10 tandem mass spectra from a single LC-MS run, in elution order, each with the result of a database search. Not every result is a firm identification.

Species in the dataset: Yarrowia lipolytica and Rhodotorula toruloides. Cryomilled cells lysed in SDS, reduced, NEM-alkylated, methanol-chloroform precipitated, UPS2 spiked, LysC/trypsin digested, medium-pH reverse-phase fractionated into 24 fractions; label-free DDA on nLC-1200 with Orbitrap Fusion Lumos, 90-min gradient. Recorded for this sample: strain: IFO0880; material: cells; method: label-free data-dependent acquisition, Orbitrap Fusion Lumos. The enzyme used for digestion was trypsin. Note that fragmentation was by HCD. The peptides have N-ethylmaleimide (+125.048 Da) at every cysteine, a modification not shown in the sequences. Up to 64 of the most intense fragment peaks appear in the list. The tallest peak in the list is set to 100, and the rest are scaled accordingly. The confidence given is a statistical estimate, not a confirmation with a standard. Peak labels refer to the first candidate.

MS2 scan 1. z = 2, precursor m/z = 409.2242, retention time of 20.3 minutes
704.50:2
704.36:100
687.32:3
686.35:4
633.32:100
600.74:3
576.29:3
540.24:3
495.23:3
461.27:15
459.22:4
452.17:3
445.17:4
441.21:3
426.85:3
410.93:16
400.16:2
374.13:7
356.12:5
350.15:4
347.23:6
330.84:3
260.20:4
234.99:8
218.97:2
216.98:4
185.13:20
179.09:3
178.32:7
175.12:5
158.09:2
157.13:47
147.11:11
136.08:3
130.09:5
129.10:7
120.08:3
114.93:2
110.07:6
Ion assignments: y1-H2O (129.10) | y1-NH3 (130.09) | y1 (147.11) | a2 (157.13) | b2 (185.13) | y2 (260.20) | y3 (347.23) | internal GDNS (374.13) | y4 (461.27) | b6-H2O (540.24) | y5 (576.29) | y6 (633.32) | y7-H2O (686.35) | y7-NH3 (687.32) | y7 (704.36)
Proposed peptides: {"LAGDNSLK": "99%"}
Monoisotopic mass: 816.4341 Da | Measured neutral mass: 816.434 Da

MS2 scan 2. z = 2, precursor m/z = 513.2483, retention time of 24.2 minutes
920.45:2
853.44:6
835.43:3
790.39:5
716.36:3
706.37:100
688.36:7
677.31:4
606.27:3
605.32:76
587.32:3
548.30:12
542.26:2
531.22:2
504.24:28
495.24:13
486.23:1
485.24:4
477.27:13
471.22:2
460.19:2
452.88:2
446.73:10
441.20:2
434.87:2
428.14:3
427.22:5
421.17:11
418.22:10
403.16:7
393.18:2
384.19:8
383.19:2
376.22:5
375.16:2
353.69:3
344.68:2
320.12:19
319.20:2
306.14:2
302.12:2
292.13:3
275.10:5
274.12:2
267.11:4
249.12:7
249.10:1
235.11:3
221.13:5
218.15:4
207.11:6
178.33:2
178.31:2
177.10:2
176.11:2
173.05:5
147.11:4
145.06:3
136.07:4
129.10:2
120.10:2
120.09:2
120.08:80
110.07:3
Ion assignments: immonium F (120.08) | y1-H2O (129.10) | a2 (145.06) | y1 (147.11) | b2 (173.05) | y2 (218.15) | internal FT-CO (221.13) | internal FT (249.12) | a3 (292.13) | b3-H2O (302.12) | internal GFT (306.14) | y3 (319.20) | b3 (320.12) | y8-H2O++ (344.68) | y8++ (353.69) | y4 (376.22) | a4 (393.18) | b4-H2O (403.16) | y9-H2O++ (418.22) | b4 (421.17) | y9++ (427.22) | y10-H2O++ (446.73) | b5-H2O (460.19) | y5 (477.27) | precursor-H2O++ (504.24) | b6-H2O (531.22) | y6 (548.30) | y7-H2O (587.32) | y7 (605.32) | y8-H2O (688.36) | y8 (706.37) | y9-H2O (835.43) | y9 (853.44)
Proposed peptides: {"DGFTGATGTAK": "99%"}
Monoisotopic mass: 1024.4825 Da | Measured neutral mass: 1024.482 Da

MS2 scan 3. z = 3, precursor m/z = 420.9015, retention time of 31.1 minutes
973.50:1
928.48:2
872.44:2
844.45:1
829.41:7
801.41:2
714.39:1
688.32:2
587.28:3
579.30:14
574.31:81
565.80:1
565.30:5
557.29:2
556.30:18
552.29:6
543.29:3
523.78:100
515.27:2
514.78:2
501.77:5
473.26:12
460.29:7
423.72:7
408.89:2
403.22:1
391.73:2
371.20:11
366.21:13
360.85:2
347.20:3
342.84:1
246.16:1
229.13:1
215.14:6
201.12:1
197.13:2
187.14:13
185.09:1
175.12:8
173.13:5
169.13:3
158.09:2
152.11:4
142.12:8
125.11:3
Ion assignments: y1-NH3 (158.09) | internal TV-CO (173.13) | y1 (175.12) | a2 (187.14) | b2-H2O (197.13) | internal TV (201.12) | b2 (215.14) | y2-NH3 (229.13) | y2 (246.16) | y3 (347.20) | y6++ (366.21) | y7++ (423.72) | y4 (460.29) | y8++ (473.26) | y9-H2O++ (514.78) | y9-NH3++ (515.27) | y9++ (523.78) | y10-H2O++ (565.30) | y10-NH3++ (565.80) | y10++ (574.31) | y6-NH3 (714.39) | b7 (801.41) | y7-NH3 (829.41) | y8-NH3 (928.48)
Proposed peptides: {"LTTVDRDITAR": "99%"}
Monoisotopic mass: 1259.6834 Da | Measured neutral mass: 1259.683 Da

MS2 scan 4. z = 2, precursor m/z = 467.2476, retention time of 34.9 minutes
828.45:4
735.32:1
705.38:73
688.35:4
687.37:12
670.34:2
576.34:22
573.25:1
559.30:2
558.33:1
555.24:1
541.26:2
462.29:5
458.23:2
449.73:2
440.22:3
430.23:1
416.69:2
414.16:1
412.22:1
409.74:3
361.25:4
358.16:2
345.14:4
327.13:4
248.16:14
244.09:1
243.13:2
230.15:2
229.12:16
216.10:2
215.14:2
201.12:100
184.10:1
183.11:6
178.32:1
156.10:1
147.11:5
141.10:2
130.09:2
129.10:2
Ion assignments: y1-H2O (129.10) | y1-NH3 (130.09) | y1 (147.11) | a2 (201.12) | internal TI (215.14) | internal NT (216.10) | b2 (229.12) | y2-H2O (230.15) | internal LE (243.13) | internal EN (244.09) | y2 (248.16) | internal ENT-H2O (327.13) | internal ENT (345.14) | b3 (358.16) | y3 (361.25) | y7++ (409.74) | internal NTIT (430.23) | internal LENT (458.23) | y4 (462.29) | b5-H2O (555.24) | y5-H2O (558.33) | y5-NH3 (559.30) | b5 (573.25) | y5 (576.34) | y6-H2O (687.37) | y6-NH3 (688.35) | y6 (705.38)
Proposed peptides: {"DLENTITK": "99%"}
Monoisotopic mass: 932.4815 Da | Measured neutral mass: 932.481 Da

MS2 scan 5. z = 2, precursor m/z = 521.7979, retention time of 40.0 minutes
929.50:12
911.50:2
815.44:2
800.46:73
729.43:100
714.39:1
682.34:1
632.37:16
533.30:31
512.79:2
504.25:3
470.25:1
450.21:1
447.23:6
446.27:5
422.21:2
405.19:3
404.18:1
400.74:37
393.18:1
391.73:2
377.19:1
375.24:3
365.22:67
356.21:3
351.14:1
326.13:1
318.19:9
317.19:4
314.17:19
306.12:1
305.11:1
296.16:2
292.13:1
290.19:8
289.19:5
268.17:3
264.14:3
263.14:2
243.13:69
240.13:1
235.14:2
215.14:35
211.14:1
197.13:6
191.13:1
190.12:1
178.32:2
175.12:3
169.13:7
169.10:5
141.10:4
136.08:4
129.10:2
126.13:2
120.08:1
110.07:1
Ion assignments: internal AP-CO (141.10) | internal AP (169.10) | internal PV-CO (169.13) | y1 (175.12) | internal PV (197.13) | a2 (215.14) | b2 (243.13) | internal APV (268.17) | b3-H2O (296.16) | b3 (314.17) | y7-H2O++ (356.21) | y7++ (365.22) | y3 (375.24) | y8-H2O++ (391.73) | y8++ (400.74) | y4 (446.27) | precursor-H2O++ (512.79) | y5 (533.30) | y6 (632.37) | y7 (729.43) | y8 (800.46) | y9-H2O (911.50) | y9 (929.50)
Proposed peptides: {"LEAPVSATVR": "99%"}
Monoisotopic mass: 1041.5819 Da | Measured neutral mass: 1041.581 Da

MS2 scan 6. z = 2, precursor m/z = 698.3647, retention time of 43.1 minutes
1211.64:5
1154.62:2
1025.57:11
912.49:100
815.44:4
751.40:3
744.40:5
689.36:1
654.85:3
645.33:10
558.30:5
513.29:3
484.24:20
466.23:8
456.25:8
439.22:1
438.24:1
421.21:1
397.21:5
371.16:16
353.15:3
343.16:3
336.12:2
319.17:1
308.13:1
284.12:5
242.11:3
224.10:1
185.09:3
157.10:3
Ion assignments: a2 (157.10) | b2 (185.09) | b3-H2O (224.10) | b3 (242.11) | internal PGE (284.12) | y3 (319.17) | a4 (343.16) | b4-H2O (353.15) | b4 (371.16) | internal PGEL (397.21) | a5 (456.25) | b5-H2O (466.23) | b5 (484.24) | y11++ (513.29) | y6 (558.30) | y7 (645.33) | y14++ (654.85) | precursor-H2O++ (689.36) | y8 (744.40) | b8 (751.40) | y9 (815.44) | y10 (912.49) | y11 (1025.57) | y12 (1154.62) | y13 (1211.64)
Proposed peptides: {"SPGELPAVSPAASGR": "99%"}
Monoisotopic mass: 1394.7154 Da | Measured neutral mass: 1394.715 Da

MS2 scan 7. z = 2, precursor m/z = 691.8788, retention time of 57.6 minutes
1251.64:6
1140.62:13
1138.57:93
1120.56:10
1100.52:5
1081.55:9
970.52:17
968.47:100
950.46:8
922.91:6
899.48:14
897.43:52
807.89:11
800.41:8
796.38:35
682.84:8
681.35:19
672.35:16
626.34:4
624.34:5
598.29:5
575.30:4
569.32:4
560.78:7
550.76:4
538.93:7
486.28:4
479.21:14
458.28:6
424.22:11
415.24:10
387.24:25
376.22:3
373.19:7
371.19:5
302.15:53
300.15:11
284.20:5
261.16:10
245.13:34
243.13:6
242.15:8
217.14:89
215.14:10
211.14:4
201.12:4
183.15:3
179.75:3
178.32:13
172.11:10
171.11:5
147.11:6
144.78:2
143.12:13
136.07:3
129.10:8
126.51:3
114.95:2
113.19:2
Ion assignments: y1-H2O (129.10) | y1 (147.11) | a2 (215.14) | b2 (243.13) | b3 (300.15) | y5 (575.30) | y6 (672.35) | y7 (800.41) | y8 (899.48) | y9 (970.52) | y11 (1140.62) | y12-H2O (1251.64)
Proposed peptides: {"IEGLAVQPEALDK": "90%"}
Monoisotopic mass: 1381.7453 Da | Measured neutral mass: 1381.743 Da
Likely also present: MIGIATDGSLYNK, 2+, precursor 691.85. Ions: b2 (245.13) | y2 (261.16) | b3 (302.15) | b4 (415.24) | y3 (424.22) | y6 (681.35) | y7 (796.38) | y8 (897.43) | y9 (968.47) | y10 (1081.55) | y11 (1138.57)

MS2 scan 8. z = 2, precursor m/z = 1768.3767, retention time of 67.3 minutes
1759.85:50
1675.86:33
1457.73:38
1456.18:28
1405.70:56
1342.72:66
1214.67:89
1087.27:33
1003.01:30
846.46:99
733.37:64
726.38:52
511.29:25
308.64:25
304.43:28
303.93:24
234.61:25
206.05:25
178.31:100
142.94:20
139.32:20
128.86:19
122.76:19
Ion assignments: b8 (726.38) | y7 (733.37) | y8 (846.46) | y12 (1214.67) | y13 (1342.72) | y30++ (1405.70) | y14 (1457.73) | y35++ (1675.86) | precursor-NH3++ (1759.85)
Proposed peptides: {"GGAPLTQTPAGGGATGTQEGQAAVDQPTAVLTEEAVGK": "60%"}
Measured neutral mass: 3534.739 Da

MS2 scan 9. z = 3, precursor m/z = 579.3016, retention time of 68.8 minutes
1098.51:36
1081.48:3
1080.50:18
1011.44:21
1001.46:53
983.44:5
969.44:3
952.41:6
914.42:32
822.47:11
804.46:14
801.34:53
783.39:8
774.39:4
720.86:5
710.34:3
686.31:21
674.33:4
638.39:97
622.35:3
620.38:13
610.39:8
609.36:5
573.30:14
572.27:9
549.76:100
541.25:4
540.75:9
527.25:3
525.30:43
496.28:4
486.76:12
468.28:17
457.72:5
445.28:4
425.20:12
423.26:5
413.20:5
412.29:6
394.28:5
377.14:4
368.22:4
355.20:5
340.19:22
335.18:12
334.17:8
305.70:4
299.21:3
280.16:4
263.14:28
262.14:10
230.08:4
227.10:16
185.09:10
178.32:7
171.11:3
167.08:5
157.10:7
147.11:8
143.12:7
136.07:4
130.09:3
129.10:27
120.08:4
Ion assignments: immonium F (120.08) | y1-H2O (129.10) | y1-NH3 (130.09) | immonium Y (136.07) | a2 (143.12) | y1 (147.11) | internal PS-CO (157.10) | internal PS-H2O (167.08) | b2 (171.11) | internal PS (185.09) | internal PE (227.10) | internal DN (230.08) | y2 (262.14) | b3 (299.21) | internal PEI (340.19) | internal KPE (355.20) | b7++ (368.22) | internal DNF (377.14) | internal PSLD (413.20) | y3 (425.20) | y7++ (457.72) | b9++ (468.28) | b5 (525.30) | internal PSLDN (527.25) | y9-H2O++ (540.75) | y9-NH3++ (541.25) | y9++ (549.76) | y4 (572.27) | precursor-H2O+++ (573.30) | a6 (610.39) | b6-H2O (620.38) | b6 (638.39) | y5 (686.31) | y12-H2O++ (710.34) | y13-H2O++ (774.39) | y13++ (783.39) | y6 (801.34) | b8-H2O (804.46) | b8 (822.47) | y7 (914.42) | y8-H2O (983.44) | y8 (1001.46) | y9-H2O (1080.50) | y9-NH3 (1081.48) | y9 (1098.51)
Proposed peptides: {"GLKPEIPSLDNFYDK": "99%"}
Monoisotopic mass: 1734.8829 Da | Measured neutral mass: 1734.883 Da

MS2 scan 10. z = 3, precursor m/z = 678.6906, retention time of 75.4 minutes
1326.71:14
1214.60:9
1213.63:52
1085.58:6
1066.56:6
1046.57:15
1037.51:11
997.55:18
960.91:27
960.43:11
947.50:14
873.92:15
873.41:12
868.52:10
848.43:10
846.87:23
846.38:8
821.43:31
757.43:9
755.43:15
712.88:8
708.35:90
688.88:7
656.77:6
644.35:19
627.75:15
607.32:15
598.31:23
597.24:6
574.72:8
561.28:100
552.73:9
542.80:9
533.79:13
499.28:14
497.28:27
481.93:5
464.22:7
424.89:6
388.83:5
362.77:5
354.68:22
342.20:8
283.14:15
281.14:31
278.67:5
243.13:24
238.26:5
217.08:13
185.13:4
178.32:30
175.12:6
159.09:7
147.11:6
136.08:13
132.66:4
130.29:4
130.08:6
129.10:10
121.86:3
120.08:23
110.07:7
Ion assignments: immonium F (120.08) | y1 (175.12) | internal ES (217.08) | b2 (243.13) | y5++ (281.14) | b3 (342.20) | y6++ (354.68) | y4 (464.22) | y5-CH4SO (497.28) | b9++ (499.28) | b10-H2O++ (533.79) | b10++ (542.80) | y5 (561.28) | b11-H2O++ (598.31) | b11++ (607.32) | y6-CH4SO (644.35) | y6 (708.35) | b7 (755.43) | y7 (821.43) | b8 (868.52) | b9 (997.55) | y9 (1037.51) | b11 (1213.63) | b12 (1326.71)
Proposed peptides: {"IEVKPTSIESEIFPAM[Oxidation]AR": "99%"}
Monoisotopic mass: 2033.0503 Da | Measured neutral mass: 2033.050 Da